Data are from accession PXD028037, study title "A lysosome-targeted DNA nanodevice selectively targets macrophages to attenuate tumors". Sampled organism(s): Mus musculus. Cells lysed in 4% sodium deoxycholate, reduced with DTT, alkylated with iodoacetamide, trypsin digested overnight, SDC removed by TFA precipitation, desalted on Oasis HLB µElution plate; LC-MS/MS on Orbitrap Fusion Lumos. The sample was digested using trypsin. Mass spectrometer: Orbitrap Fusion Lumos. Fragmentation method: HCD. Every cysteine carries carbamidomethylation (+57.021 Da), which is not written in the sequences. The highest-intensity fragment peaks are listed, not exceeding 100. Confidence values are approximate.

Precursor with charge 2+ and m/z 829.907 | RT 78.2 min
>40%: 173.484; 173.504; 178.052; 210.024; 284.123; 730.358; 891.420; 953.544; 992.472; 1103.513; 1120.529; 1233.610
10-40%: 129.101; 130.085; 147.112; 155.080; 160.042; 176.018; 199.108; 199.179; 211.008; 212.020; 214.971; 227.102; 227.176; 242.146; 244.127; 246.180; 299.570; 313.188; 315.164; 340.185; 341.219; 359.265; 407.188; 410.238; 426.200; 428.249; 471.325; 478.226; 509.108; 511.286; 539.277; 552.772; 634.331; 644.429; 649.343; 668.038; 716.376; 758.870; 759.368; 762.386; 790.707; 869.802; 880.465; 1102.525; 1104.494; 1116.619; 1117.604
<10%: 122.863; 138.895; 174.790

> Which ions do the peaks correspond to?
147.112 -> y1 | 246.180 -> y2 | 359.265 -> y3 | 762.386 -> y6 | 891.420 -> y7 | 992.472 -> y8 | 1120.529 -> y9 | 1233.610 -> y10 | 730.358 -> y12 2+ | 758.870 -> y13 2+ | 426.200 -> b5 | 539.277 -> b6 | 129.101 -> y1-H2O | 130.085 -> y1-NH3 | 1102.525 -> y9-H2O | 1103.513 -> y9-NH3 | 649.343 -> b7-H2O | 511.286 -> a6 | 284.123 -> internal-GPE | 340.185 -> internal-PEL | 759.368 -> y13 2+ M+1

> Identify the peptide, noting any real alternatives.
AAGPELQTECDQIVK (0.99)
Probably mixed in: LINSLYPEGQAPVKK (2+, m/z 828.97): 227.176 -> b2 | 341.219 -> b3 | 428.249 -> b4 | 471.325 -> y4 | 953.544 -> y9